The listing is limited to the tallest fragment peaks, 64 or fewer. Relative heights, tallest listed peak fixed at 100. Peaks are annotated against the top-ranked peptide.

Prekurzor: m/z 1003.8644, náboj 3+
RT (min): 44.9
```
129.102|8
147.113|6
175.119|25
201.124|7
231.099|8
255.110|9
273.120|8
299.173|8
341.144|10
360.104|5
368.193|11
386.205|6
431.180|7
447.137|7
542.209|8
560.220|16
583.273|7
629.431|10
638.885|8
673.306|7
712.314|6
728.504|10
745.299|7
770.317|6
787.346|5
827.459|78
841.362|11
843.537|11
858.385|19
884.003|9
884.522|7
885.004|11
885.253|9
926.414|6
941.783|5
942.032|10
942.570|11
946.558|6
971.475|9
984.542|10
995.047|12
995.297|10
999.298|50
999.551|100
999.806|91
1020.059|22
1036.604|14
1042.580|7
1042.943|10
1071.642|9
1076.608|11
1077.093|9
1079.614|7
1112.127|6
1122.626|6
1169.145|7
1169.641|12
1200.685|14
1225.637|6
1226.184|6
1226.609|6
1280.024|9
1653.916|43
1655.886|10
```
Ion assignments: 827.459 y15²⁺ | 1653.916 y15 | 1020.059 y19²⁺ | 858.385 b8 | 560.220 b5 | 1200.685 y11 | 1169.641 y22²⁺ isotope | 841.362 b8-NH3 | 843.537 y8 | 1076.608 y20²⁺ | 629.431 y6 | 728.504 y7 | 984.542 y18²⁺ | 1071.642 y10 | 255.110 int. ANS-H2O | 884.003 y16²⁺ | 971.475 b9 | 542.209 b5-H2O | 299.173 int. LNA | 273.120 int. ANS | 129.102 y1-H2O | 583.273 int. PENLE | 673.306 b6 | 1169.145 y22²⁺ | 201.124 b2 | 447.137 int. SDDE | 431.180 b4 | 386.205 int. IANS | 1112.127 y21²⁺ | 770.317 b7-NH3 | 147.113 y1 | 712.314 int. PENLEE | 787.346 b7 | 360.104 int. DDE
Match: LSDDELNAIANSIPENLEEVDVGKLAIK
Match confidence: 0.99
Not ruled out: -
Mods: none
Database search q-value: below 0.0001
Organism: Methanococcus maripaludis

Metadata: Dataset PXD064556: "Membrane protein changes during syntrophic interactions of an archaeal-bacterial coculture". The study's record names Nitratidesulfovibrio vulgaris str. Hildenborough and Methanococcus maripaludis S2. Recorded for this sample: treatment: monoculture; material: whole cells; medium: CCMA medium, anaerobic, 37 °C; time: stationary phase. Digestion was done with trypsin. The spectra come from Orbitrap Exploris 480, and fragmentation was by HCD.